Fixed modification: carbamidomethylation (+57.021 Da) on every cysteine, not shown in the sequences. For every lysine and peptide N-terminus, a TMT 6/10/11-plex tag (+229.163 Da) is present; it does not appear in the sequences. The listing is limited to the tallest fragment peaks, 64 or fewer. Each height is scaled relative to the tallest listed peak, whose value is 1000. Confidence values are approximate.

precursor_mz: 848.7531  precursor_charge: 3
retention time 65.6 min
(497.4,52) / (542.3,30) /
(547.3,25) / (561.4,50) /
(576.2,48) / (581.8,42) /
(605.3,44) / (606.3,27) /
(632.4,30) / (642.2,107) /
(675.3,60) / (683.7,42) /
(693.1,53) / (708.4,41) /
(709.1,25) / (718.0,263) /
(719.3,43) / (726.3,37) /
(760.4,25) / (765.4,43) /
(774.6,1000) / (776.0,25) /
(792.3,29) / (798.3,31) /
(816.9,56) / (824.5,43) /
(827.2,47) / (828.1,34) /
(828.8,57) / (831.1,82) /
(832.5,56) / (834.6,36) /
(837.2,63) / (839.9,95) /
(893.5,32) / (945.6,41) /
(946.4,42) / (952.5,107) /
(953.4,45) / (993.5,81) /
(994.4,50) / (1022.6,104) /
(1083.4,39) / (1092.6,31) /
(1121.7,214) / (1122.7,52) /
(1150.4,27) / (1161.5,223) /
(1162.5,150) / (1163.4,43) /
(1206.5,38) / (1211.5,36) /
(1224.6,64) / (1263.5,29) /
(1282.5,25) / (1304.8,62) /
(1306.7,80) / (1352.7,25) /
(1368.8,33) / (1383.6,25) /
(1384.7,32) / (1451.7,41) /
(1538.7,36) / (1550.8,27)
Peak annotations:
m/z 993.5: y9
m/z 1161.5: y11 +PA
m/z 561.4: b3 +SPF
m/z 708.4: b4 +F
m/z 952.5: b6 +DE
m/z 1083.4: b7 +M
m/z 1211.5: b8 +Q
m/z 1282.5: b9 +A
m/z 642.2: b9^2
m/z 1383.6: b10 +T
m/z 1121.7: b18^2
m/z 953.4: b6 isotope
m/z 994.4: y9 isotope
m/z 1162.5: y11 isotope
Leading candidate: SPFFDEMQATPAPVEDIHGAR
How sure: 99%
Mods: only the fixed ones
Chemical formula: C110[13C]4H171N28[15N]O35S
Share of listed intensity explained: 26%
Backbone bonds with an ion: 9 of 20
Protein match: Aconitate hydratase A (acnA, P25516)
Location: 643-663
Protein's organism: Escherichia coli
Precursor neutral mass: 2543.237 Da
Specificity: one end was not made by the enzyme
Residues whose order the peaks leave open: S1-F3, D5-E6, P11-A12, P13-H18, G19-R21

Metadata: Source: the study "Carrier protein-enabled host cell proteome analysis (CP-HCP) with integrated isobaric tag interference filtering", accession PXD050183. Origin (species): Escherichia coli. The sample: strain: DH5-alpha; material: cell lysate digest; medium: LB broth. Enzymatic digestion was performed using trypsin. Fragmentation was carried out by CID, with Orbitrap Fusion as the instrument. MS2 resolution: low (0.5 m/z tolerance).